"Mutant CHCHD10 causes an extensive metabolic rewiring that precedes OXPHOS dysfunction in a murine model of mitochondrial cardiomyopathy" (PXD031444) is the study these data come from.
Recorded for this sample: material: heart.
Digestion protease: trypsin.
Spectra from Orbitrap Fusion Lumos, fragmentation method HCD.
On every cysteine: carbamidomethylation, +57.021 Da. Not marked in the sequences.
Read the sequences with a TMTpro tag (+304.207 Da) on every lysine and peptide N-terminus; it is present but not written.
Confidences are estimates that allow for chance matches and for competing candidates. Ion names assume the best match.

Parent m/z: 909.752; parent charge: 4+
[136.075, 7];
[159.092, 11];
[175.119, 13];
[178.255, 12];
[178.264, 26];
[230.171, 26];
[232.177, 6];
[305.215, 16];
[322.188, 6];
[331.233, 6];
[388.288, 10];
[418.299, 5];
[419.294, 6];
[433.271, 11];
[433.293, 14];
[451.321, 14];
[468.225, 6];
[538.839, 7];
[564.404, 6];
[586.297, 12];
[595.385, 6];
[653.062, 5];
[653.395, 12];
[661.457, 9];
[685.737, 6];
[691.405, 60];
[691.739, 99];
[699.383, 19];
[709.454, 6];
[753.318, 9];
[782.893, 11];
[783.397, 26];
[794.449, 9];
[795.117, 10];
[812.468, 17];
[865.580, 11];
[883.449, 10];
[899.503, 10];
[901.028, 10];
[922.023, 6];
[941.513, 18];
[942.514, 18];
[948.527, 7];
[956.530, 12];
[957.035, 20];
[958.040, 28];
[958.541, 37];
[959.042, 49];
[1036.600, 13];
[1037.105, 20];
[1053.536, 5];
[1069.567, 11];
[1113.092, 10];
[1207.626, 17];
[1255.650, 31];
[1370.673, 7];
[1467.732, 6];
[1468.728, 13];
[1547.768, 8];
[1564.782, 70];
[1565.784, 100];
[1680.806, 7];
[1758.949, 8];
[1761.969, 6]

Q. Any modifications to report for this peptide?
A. No, none to report.

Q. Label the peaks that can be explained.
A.
175.119,y1 +R
322.188,y2 +F
586.297,y4 +TY
699.383,y5 +L
812.468,y6 +I
941.513,y7 +E
1069.567,y8 +Q
1255.650,y9 +W
1370.673,y10 +D
1467.732,y11 +P
1564.782,y12 +P
782.893,y12(2+)
433.271,b1 +Q
865.580,b2 +K
433.293,b2(2+)
538.839,b4(2+) +PN
595.385,b5(2+) +L
653.062,b9(3+)
1036.600,b10(2+) +D
691.405,b10(3+)
794.449,b13(3+) +PPD
468.225,y3-NH3
1547.768,y12-NH3
653.395,int. GKY
753.318,int. PPDWQE
136.075,immonium Y
159.092,immonium W
305.215,tag ion
691.739,b10(3+) 13C
942.514,y7 13C
1037.105,b10(2+) 13C
1565.784,y12 13C

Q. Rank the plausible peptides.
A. {"QKPNLGKYDDPPDWQEILTYFR": "99%"}

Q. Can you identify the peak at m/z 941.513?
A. The ion y7 accounts for m/z 941.513: the last 7 residues (EILTYFR), charge 1+.